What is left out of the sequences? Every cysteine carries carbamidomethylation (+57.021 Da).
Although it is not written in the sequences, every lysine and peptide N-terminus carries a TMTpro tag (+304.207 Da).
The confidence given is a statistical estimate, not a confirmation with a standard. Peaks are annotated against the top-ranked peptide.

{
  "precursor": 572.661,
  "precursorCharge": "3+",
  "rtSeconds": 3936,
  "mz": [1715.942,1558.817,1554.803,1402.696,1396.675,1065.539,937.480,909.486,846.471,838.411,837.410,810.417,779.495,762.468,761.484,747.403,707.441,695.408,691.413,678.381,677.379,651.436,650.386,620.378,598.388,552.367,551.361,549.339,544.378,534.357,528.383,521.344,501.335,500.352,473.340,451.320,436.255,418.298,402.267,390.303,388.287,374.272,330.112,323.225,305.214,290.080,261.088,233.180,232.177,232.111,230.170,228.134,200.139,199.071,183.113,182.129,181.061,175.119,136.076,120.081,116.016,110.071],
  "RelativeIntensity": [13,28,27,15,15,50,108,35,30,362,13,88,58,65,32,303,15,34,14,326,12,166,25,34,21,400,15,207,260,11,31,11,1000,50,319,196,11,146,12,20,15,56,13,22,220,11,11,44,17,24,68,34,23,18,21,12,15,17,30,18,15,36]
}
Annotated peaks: 200.139 internal VQ-CO; 228.134 internal VQ; 261.088 internal ME; 290.080 internal EC; 305.214 intact tag; 390.303 a(1); 418.298 b(1); 451.320 y(1); 521.344 a(2); 534.357 y(2)-H2O; 549.339 b(2); 552.367 y(2); 650.386 a(3); 651.436 y(3); 678.381 b(3); 761.484 y(4)-H2O; 762.468 y(4)-NH3; 779.495 y(4); 810.417 a(4); 838.411 b(4); 909.486 a(5); 937.480 b(5); 1065.539 b(6)
Peptide call: LMECVQVTK
Est. probability: 0.99
Close rivals: none
Modifications: only the fixed ones
Molecular formula: C62[13C]14H132N14[15N]4O21S2
Cleavages seen: 8 of 8
Measured neutral mass: 1714.961 Da
Order not shown by the fragments: none

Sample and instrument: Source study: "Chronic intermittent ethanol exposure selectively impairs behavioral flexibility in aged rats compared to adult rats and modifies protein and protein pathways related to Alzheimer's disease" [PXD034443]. The analysed material came from Rattus norvegicus. Conditions of this sample: material: hippocampus; time: aged (70 weeks old at start); tmt mix: ethanol gavage and water gavage rats; fraction: 10. Protease: trypsin. Measurements were performed with Q Exactive HF as the instrument.